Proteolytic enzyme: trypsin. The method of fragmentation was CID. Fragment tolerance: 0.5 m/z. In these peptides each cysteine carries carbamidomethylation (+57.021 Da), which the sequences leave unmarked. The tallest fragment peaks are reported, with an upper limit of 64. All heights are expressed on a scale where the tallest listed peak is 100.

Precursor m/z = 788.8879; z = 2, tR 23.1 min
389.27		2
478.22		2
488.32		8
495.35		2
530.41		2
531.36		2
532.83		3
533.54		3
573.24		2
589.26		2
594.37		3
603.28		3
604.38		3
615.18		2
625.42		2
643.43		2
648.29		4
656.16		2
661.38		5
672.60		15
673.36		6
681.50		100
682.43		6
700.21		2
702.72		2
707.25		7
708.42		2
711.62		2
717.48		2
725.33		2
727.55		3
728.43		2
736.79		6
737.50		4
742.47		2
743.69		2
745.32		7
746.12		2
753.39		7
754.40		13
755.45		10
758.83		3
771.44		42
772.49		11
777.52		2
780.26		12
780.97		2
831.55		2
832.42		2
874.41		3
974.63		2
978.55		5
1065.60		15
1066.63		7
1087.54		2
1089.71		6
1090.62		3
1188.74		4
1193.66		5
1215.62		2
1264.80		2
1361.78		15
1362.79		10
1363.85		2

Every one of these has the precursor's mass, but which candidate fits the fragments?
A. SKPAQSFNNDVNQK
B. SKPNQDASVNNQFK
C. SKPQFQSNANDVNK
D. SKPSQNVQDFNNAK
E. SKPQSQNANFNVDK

Selected: A, SKPAQSFNNDVNQK. Matched ions (b and y): 18 for A, 4 for B, 6 for C, 6 for D and 7 for E.

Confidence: high, 99%
Assigned peaks: {"389.27": "y3+", "488.32": "y4+", "495.35": "b5-NH3+", "603.28": "y5+", "672.60": "y12-H2O++", "681.50": "y12++", "717.48": "y6+", "780.26": "prec-H2O++", "831.55": "y7+", "974.63": "b9+", "978.55": "y8+", "1065.60": "y9+", "1066.63": "y9+ isotope", "1089.71": "b10+", "1090.62": "b10+ isotope", "1188.74": "b11+", "1193.66": "y10+", "1264.80": "y11+", "1361.78": "y12+", "1362.79": "y12+ isotope"}